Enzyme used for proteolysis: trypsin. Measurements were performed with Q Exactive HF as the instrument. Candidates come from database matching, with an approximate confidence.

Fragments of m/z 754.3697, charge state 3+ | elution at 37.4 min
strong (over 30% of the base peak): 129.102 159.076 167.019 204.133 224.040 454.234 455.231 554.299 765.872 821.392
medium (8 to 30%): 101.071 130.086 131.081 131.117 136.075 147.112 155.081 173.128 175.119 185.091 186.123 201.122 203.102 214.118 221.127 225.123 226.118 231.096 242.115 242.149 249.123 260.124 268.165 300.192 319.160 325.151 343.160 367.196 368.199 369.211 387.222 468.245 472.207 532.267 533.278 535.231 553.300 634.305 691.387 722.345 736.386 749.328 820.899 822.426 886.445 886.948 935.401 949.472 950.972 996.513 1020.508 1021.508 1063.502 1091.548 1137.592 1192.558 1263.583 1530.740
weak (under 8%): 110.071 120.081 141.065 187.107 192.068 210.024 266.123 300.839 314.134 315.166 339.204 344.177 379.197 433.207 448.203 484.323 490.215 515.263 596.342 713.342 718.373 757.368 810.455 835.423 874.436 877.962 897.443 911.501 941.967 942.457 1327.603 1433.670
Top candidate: TGTTELQPGLAEKWDVSEDGK, probability 99%
Modifications: none | Error: +0.6 ppm | Backbone bonds with an ion: 16 of 20 | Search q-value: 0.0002
Peak assignments: [(147.112, "y1"), (204.133, "y2"), (319.160, "y3"), (448.203, "y4"), (535.231, "y5"), (634.305, "y6"), (749.328, "y7"), (935.401, "y8"), (1063.502, "y9"), (1192.558, "y10"), (1263.583, "y11"), (1530.740, "y14"), (765.872, "y14++"), (886.445, "y16++"), (950.972, "y17++"), (159.076, "b2"), (260.124, "b3"), (490.215, "b5"), (129.102, "y1-H2O"), (130.086, "y1-NH3"), (186.123, "y2-H2O"), (187.107, "y2-NH3"), (757.368, "y14-NH3++"), (820.899, "y15-H2O++"), (821.392, "y15-NH3++"), (941.967, "y17-H2O++"), (942.457, "y17-NH3++"), (141.065, "b2-H2O"), (242.115, "b3-H2O"), (343.160, "b4-H2O"), (472.207, "b5-H2O"), (713.342, "b7-H2O"), (131.081, "a2"), (242.149, "internal GLA"), (268.165, "internal PGL"), (339.204, "internal LQP"), (468.245, "internal ELQP"), (515.263, "internal AEKW"), (596.342, "internal PGLAEK"), (101.071, "immonium Q"), (886.948, "y16++ isotope")]
Likely co-fragmented peptide: ATAATAANLAAFEER/2 at m/z 753.88, with y1 175.119, b4 315.166, y6 722.345, y7 835.423, y8 949.472, y9 1020.508, y10 1091.548